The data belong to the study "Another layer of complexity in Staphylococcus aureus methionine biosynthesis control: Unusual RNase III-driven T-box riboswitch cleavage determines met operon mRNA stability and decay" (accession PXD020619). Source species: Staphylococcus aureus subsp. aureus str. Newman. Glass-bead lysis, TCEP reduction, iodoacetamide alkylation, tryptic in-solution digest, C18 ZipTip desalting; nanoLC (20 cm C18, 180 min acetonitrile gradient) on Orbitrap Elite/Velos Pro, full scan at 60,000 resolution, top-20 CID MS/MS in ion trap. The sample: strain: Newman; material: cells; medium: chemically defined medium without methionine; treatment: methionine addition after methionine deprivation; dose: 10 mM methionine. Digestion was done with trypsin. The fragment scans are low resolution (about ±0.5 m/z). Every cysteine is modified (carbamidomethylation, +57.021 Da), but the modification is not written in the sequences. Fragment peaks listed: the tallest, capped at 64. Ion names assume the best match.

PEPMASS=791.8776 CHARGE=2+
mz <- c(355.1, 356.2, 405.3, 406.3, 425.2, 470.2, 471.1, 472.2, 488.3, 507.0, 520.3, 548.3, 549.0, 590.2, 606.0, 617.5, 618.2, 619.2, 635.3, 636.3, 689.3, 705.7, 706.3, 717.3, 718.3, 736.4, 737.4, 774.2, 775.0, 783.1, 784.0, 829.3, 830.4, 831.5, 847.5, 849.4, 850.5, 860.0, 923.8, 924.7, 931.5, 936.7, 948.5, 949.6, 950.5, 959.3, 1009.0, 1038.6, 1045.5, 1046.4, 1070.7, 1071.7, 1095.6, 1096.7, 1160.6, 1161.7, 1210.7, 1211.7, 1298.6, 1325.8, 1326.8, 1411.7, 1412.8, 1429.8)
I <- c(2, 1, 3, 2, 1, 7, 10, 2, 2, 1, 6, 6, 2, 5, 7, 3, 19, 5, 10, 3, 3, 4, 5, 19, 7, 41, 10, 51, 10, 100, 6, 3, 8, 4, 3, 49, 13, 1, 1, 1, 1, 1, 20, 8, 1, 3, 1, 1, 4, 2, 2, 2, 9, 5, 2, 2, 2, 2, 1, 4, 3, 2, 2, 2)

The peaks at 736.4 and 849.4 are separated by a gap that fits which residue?
Here the gap is 113.0, a match for leucine or isoleucine (L/I) with its residue mass of 113.1.

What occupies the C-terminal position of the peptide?
K, lysine.

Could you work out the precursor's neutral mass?
1581.741 Da, i.e. (m/z − 1.00728) × 2.

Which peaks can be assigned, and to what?
y(3) +HIK[Label:13C(6)15N(2)] 405.3; y(4) +D 520.3; y(6) +TD 736.4; y(7) +I 849.4; y(8) +V 948.5; y(9) +F 1095.6; y(9)++ 548.3; y(10)++ +D 606.0; y(11) +D 1325.8; b(7) 847.5; b(3)-H2O 355.1; b(4)-H2O 470.2; b(4)-NH3 471.1; b(5)-NH3 618.2; b(6)-NH3 717.3; b(7)-NH3 830.4; b(9)-H2O 1045.5; b(10)-H2O 1160.6; b(12)-NH3 1411.7; a(6) 706.3; y(5) or b(5) 635.3; precursor-H2O++ 783.1; b(4)-NH3 iso1 472.2; b(5)-NH3 iso1 619.2; y(6) iso1 737.4; y(7) iso1 850.5; y(8) iso1 949.6; y(9) iso1 1096.7; b(10)-H2O iso1 1161.7; y(11) iso1 1326.8; b(12)-NH3 iso1 1412.8

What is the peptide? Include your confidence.
QEDDFVITDDHIK[Label:13C(6)15N(2)] (0.99)

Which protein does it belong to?
Aconitate hydratase A (acnA, P63433), residues 53 to 65.

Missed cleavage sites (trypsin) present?
None.